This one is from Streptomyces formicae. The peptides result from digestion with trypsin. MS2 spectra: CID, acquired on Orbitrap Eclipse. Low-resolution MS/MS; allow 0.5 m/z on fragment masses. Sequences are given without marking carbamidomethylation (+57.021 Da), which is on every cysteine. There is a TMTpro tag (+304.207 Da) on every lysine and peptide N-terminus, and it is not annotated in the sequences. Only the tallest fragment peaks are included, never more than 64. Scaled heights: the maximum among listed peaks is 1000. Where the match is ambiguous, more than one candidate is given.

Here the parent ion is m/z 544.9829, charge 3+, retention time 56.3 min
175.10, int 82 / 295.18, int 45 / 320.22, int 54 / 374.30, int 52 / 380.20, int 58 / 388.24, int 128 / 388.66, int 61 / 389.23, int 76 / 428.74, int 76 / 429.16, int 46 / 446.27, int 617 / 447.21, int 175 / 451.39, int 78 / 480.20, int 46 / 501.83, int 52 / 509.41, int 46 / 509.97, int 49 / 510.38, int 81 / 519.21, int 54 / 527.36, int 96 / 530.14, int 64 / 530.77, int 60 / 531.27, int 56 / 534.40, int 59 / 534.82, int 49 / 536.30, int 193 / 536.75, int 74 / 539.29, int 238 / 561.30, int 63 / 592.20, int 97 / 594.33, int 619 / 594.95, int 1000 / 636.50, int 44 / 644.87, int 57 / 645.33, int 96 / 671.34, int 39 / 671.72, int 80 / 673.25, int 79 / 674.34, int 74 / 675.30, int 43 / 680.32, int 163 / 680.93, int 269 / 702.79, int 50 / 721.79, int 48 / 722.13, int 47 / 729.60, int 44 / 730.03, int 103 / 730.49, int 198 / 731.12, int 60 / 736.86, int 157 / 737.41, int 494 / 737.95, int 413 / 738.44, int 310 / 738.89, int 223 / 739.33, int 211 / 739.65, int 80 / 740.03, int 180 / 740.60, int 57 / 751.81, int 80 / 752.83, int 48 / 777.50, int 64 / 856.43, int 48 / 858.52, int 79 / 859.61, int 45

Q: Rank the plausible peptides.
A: QRGEALLDTAVR 0.99

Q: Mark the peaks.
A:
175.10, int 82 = y1 / 295.18, int 45 = unknown / 320.22, int 54 = unknown / 374.30, int 52 = unknown / 380.20, int 58 = unknown / 388.24, int 128 = b4++ / 388.66, int 61 = unknown / 389.23, int 76 = unknown / 428.74, int 76 = unknown / 429.16, int 46 = unknown / 446.27, int 617 = y4 / 447.21, int 175 = y4 13C / 451.39, int 78 = unknown / 480.20, int 46 = unknown / 501.83, int 52 = unknown / 509.41, int 46 = unknown / 509.97, int 49 = unknown / 510.38, int 81 = unknown / 519.21, int 54 = unknown / 527.36, int 96 = unknown / 530.14, int 64 = unknown / 530.77, int 60 = unknown / 531.27, int 56 = unknown / 534.40, int 59 = unknown / 534.82, int 49 = unknown / 536.30, int 193 = unknown / 536.75, int 74 = unknown / 539.29, int 238 = precursor-H2O+++ / 561.30, int 63 = unknown / 592.20, int 97 = unknown / 594.33, int 619 = b8++ / 594.95, int 1000 = unknown / 636.50, int 44 = unknown / 644.87, int 57 = unknown / 645.33, int 96 = b9++ / 671.34, int 39 = unknown / 671.72, int 80 = unknown / 673.25, int 79 = unknown / 674.34, int 74 = unknown / 675.30, int 43 = unknown / 680.32, int 163 = b10++ / 680.93, int 269 = unknown / 702.79, int 50 = unknown / 721.79, int 48 = unknown / 722.13, int 47 = unknown / 729.60, int 44 = unknown / 730.03, int 103 = b11++ / 730.49, int 198 = unknown / 731.12, int 60 = unknown / 736.86, int 157 = unknown / 737.41, int 494 = unknown / 737.95, int 413 = unknown / 738.44, int 310 = unknown / 738.89, int 223 = unknown / 739.33, int 211 = unknown / 739.65, int 80 = unknown / 740.03, int 180 = unknown / 740.60, int 57 = unknown / 751.81, int 80 = unknown / 752.83, int 48 = unknown / 777.50, int 64 = unknown / 856.43, int 48 = unknown / 858.52, int 79 = y8 / 859.61, int 45 = y8 13C